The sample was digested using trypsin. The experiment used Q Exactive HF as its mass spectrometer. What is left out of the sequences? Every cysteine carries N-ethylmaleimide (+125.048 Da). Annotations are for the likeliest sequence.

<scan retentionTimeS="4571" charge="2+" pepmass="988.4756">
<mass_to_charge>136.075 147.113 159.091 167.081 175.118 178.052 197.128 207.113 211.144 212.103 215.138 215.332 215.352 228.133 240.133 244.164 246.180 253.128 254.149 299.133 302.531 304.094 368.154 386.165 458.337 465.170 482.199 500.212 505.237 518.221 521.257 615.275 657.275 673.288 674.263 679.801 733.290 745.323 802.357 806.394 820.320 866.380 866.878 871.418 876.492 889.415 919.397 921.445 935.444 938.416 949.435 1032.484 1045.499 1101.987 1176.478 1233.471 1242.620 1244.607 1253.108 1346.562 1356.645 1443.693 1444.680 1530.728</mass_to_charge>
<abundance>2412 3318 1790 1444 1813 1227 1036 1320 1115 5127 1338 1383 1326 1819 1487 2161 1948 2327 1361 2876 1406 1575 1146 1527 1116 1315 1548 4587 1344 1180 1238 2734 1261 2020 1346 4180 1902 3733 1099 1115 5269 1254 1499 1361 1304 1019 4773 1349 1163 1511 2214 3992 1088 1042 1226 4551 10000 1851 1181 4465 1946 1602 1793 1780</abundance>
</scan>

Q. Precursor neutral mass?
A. In daltons, 1974.937, from (m/z − 1.00728) × 2.

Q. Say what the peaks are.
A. 147.113 -> y1, 505.237 -> y4, 733.290 -> y5, 820.320 -> y6, 919.397 -> y7, 1032.484 -> y8, 1242.620 -> y10, 1356.645 -> y11, 1443.693 -> y12, 1530.728 -> y13, 871.418 -> y15²⁺, 207.113 -> a2, 299.133 -> SPN internal, 386.165 -> SPNS internal, 500.212 -> PNSSN internal, 159.091 -> W immonium

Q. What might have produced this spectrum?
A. FSPNSSNPIIVSCGWDK
Estimated confidence: 0.90

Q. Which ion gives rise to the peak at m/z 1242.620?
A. The peak at m/z 1242.620 is the ion y10, which here means the last 10 residues (PIIVSCGWDK), charge 1+.

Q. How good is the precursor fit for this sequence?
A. The theoretical value, m/z 988.4646, yields a relative error of +11.2 ppm.

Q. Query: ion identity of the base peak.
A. m/z 1242.620 represents y10, namely the last 10 residues (PIIVSCGWDK), charge 1+.

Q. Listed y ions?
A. y1, y4, y5, y6, y7, y8, y10, y11, y12, y13 and y15.